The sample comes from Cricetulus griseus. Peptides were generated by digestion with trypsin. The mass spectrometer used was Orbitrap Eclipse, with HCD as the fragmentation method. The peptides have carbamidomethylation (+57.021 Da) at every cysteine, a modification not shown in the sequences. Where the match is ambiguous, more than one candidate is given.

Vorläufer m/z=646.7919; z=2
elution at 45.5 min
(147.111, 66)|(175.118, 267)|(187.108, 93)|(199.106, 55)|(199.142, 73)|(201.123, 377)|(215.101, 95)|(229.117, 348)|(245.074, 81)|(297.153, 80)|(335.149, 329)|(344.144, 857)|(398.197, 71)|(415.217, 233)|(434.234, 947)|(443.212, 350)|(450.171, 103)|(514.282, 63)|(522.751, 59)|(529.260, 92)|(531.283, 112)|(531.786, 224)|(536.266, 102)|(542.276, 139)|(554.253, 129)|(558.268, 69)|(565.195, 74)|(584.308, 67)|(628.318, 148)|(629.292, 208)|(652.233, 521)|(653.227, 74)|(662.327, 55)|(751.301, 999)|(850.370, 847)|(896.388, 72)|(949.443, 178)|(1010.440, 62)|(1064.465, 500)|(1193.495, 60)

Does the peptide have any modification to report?
No, none.

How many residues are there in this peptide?
The peptide is 11 residues long.

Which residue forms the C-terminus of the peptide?
The residue is arginine (R).

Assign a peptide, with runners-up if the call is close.
VEDVVVSDDCR
Certainty: confident
Other candidates: none close

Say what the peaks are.
y1	175.118
internal-VS	187.108
internal-VV	199.142
a2	201.123
internal-DV	215.101
b2	229.117
internal-ED	245.074
y2	335.149
b3	344.144
a4	415.217
b4	443.212
y3	450.171
a5	514.282
b5	542.276
y5	652.233
y6	751.301
y7	850.370
y8	949.443
y9	1064.465

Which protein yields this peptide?
Glucosamine 6-phosphate N-acetyltransferase (Gnpnat1, G3I6H6), residues 119 to 129.